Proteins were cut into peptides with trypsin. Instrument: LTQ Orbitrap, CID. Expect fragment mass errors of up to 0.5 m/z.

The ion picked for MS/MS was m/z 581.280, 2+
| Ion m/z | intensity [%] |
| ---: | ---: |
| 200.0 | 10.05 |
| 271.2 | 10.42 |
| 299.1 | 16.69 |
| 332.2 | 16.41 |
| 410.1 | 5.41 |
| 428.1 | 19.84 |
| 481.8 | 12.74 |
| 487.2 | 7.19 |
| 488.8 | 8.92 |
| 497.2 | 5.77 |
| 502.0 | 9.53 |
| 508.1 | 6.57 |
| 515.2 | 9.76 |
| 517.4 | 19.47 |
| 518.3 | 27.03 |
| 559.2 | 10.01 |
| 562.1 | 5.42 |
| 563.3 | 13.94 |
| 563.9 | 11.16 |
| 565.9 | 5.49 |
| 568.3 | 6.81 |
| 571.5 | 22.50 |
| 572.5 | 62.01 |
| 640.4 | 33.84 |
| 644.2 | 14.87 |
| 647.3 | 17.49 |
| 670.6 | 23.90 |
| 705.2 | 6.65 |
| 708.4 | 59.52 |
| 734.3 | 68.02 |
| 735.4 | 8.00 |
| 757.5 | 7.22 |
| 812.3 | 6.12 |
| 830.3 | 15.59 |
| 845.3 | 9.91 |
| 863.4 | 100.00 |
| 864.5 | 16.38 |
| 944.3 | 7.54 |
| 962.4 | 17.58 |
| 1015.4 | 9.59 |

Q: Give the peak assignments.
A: 332.2 is y3, 518.3 is y4, 647.3 is y5, 734.3 is y6, 863.4 is y7, 962.4 is y8, 481.8 is y8++, 517.4 is y9++, 200.0 is b3, 299.1 is b4, 428.1 is b5, 515.2 is b6, 644.2 is b7, 830.3 is b8, 944.3 is b9, 1015.4 is b10, 845.3 is y7-H2O, 410.1 is b5-H2O, 497.2 is b6-H2O, 812.3 is b8-H2O, 271.2 is a4, 487.2 is a6, 572.5 is precursor-H2O++, 735.4 is y6 M+1, 864.5 is y7 M+1

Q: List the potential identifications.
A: GAAVESEWNAK - high